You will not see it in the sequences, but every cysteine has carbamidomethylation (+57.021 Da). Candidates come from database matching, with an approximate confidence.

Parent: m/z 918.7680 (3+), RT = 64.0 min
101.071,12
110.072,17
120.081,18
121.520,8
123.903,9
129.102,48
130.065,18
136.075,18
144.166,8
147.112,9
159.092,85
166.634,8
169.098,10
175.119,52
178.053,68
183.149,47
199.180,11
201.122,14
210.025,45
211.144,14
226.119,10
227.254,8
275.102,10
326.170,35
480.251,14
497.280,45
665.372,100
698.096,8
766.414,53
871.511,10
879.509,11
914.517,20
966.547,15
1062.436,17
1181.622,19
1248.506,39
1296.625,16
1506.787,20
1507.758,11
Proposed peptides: {"QNAHFSTM(+15.99)EWPIDGGTSLTPAPPQR": 0.90}
Modifications: oxidation on M8; Calculated monoisotopic mass: 2753.2868 Da; Precursor mass error: -1.7 ppm; Explained intensity: 66%; Bonds covered: 9 of 24; Measured neutral mass: 2753.282 Da; Order not shown by the fragments: Q1-E9, P11-D13, G14-T16, P20-A21, P22-Q24
Matched peaks: y1 = 175.119, y4 = 497.280, y6 = 665.372, y7 = 766.414, y8 = 879.509, y9 = 966.547, y12 = 1181.622, y15 = 1506.787, b9 = 1062.436, b10 = 1248.506, y4-NH3 = 480.251, a1 = 101.071, internal PA = 169.098, internal PI-CO = 183.149, internal SL = 201.122, internal PI = 211.144, internal PQ = 226.119, internal PID = 326.170, imm H = 110.072, imm F = 120.081, imm W = 159.092

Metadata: Organism of origin: Homo sapiens. Sample details: material: colon tissue; method: LC-MS/MS, Q Exactive HF. Digest: trypsin. Fragmentation by HCD.